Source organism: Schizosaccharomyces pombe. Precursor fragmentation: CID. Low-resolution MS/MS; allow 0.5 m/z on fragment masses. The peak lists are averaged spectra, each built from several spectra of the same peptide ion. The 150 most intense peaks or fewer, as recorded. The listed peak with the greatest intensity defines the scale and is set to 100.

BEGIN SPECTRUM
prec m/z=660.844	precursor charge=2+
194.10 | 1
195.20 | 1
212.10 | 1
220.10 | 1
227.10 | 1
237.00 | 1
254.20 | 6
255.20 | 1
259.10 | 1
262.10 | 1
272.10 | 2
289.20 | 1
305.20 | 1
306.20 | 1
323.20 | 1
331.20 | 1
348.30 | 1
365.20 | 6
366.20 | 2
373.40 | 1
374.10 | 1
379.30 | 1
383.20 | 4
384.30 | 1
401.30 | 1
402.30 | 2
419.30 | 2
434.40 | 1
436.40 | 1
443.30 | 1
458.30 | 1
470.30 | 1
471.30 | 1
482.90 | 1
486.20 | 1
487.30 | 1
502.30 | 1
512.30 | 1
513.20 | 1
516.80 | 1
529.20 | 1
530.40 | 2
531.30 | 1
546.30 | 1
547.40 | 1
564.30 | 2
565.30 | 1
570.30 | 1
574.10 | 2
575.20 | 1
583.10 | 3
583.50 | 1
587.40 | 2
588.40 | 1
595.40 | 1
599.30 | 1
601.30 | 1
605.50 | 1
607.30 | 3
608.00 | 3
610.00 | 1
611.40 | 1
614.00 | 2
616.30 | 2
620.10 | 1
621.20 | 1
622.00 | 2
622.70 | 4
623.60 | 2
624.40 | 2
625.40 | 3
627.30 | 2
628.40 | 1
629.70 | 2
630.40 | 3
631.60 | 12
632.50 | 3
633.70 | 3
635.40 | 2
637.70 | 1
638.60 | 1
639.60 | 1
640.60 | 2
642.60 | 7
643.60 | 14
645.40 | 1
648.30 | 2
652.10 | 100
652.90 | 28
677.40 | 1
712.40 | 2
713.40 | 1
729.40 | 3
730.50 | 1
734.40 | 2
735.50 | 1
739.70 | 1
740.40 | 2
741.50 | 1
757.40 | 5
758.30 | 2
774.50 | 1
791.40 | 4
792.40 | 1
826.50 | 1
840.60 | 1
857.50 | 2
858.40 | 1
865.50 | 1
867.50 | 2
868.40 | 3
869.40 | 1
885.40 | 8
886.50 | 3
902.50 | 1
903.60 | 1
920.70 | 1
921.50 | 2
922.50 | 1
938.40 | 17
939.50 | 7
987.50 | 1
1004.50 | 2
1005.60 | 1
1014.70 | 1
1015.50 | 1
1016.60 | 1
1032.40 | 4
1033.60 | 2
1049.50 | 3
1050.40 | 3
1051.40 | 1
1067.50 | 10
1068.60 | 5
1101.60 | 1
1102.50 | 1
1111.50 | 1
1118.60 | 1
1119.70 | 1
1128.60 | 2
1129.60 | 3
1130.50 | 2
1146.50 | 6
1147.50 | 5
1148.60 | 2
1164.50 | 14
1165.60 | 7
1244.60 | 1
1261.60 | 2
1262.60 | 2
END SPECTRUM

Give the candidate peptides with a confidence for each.
RPEFGGIQFNR
Match confidence: almost certain, 99%

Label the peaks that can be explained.
254.20 b2, 365.20 b3-H2O, 366.20 b3-H2O 13C, 383.20 b3, 384.30 b3 13C, 627.30 b6-NH3, 652.10 precursor-H2O++, 729.40 a7, 757.40 b7, 758.30 b7 13C, 791.40 y7, 792.40 y7 13C, 868.40 b8-NH3, 869.40 b8-NH3 13C, 885.40 b8, 886.50 b8 13C, 921.50 y8-NH3, 922.50 y8-NH3 13C, 938.40 y8, 939.50 y8 13C, 1032.40 b9, 1033.60 b9 13C, 1049.50 y9-H2O, 1067.50 y9, 1068.60 y9 13C, 1129.60 b10-NH3, 1130.50 b10-NH3 13C, 1164.50 y10, 1165.60 y10 13C

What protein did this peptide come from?
Large ribosomal subunit protein eL28 (rpl44, O14069), residues 22 to 32.

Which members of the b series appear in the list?
b2, b3, b7, b8 and b9.